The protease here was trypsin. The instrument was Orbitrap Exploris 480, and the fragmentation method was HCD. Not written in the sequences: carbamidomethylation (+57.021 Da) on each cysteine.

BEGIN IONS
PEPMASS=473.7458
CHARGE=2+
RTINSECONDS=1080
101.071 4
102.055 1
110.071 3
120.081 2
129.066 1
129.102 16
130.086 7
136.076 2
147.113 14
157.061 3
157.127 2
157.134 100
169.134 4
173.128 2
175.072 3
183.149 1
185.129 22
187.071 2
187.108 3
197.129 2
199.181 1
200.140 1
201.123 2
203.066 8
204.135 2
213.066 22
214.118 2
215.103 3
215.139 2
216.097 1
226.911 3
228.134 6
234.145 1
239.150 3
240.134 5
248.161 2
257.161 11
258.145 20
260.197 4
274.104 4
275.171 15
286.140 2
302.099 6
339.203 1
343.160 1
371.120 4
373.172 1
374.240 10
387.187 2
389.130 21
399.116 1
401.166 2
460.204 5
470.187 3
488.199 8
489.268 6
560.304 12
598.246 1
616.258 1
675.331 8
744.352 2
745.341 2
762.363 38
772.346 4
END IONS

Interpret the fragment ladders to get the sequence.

From precursor m/z 473.7458 and charge 2+, the neutral mass comes to 945.477 Da.

y ions: C-terminus first, starting mass water plus a proton (19.018):
y1 147.113: +128.095 = K
y2 275.171: +128.058 = Q
y3 374.240: +99.069 = V
y4 489.268: +115.028 = D
y5 560.304: +71.036 = A
y6 675.331: +115.027 = D
y7 762.363: +87.032 = S
The whole peptide (MH+) lies 184.12 above the last y ion, matching a gap consistent with A + L/I

The b ladder begins at 1.007 (a proton) and is read from the N-terminus:
b2 185.129: +184.122 = a gap consistent with A + L/I
b4 387.187: +202.058 = a gap consistent with A + M, or D + S

Partial sequence: {184.122}SDADVQK.

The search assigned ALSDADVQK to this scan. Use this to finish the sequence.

184.122: AL, 184.121 by calculation
Calculated mass 945.477 Da; observed 945.477 Da.

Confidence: high, 99%
Assigned peaks: 101.07 is imm(Q) | 129.10 is y1-H2O | 130.09 is y1-NH3 | 147.11 is y1 | 157.13 is a2 | 173.13 is LS-CO internal | 175.07 is SD-CO internal | 185.13 is b2 | 187.07 is DA internal | 187.11 is DV-CO internal | 200.14 is VQ-CO internal | 201.12 is LS internal | 203.07 is SD internal | 215.10 is DV internal | 228.13 is VQ internal | 257.16 is y2-H2O | 258.15 is y2-NH3 | 274.10 is SDA internal | 275.17 is y2 | 286.14 is ADV internal | 302.10 is DAD internal | 343.16 is DVQ internal | 373.17 is y7-NH3(2+) | 374.24 is y3 | 387.19 is b4 | 389.13 is SDAD internal | 401.17 is DADV internal | 489.27 is y4 | 560.30 is y5 | 675.33 is y6 | 744.35 is y7-H2O | 745.34 is y7-NH3 | 762.36 is y7